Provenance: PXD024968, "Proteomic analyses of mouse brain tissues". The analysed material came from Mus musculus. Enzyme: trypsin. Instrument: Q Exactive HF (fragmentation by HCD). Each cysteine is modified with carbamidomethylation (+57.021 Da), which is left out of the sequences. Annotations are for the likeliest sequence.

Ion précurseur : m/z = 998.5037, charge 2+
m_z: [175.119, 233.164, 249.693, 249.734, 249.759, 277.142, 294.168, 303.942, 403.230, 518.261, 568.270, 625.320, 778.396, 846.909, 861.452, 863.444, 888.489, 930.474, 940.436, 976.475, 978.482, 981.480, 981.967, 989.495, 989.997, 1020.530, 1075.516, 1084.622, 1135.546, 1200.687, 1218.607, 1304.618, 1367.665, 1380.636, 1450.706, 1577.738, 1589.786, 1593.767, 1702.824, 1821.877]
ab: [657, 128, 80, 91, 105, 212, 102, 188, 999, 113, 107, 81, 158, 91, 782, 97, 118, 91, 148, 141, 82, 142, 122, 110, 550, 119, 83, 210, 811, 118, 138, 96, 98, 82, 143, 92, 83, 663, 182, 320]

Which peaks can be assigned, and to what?
y_1 +R 175.119
y_3 +VE 403.230
y_4 +D 518.261
y_7 +LMV 861.452
y_8 +D 976.475
y_10 +IE 1218.607
y_14 1702.824
b_2 +HR 294.168
b_6 778.396
b_8 +IE 1020.530
b_9 +D 1135.546
b_9++ 568.270
b_13 1593.767
b_14++ +V 846.909
b_15 +E 1821.877
b_2-NH3 277.142
prec-H2O++ 989.495
prec-NH3++ 989.997

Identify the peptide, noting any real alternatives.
{"HRLQNEIEDLMVDVER": "confident, 99%"}

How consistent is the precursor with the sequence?
The error is +4.2 ppm, given a calculated m/z of 998.4995.

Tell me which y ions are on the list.
y1, y3, y4, y7, y8, y10 and y14.

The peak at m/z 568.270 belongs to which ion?
m/z 568.270 is labelled b_9++, which refers to the first 9 residues (HRLQNEIED), charge 2+.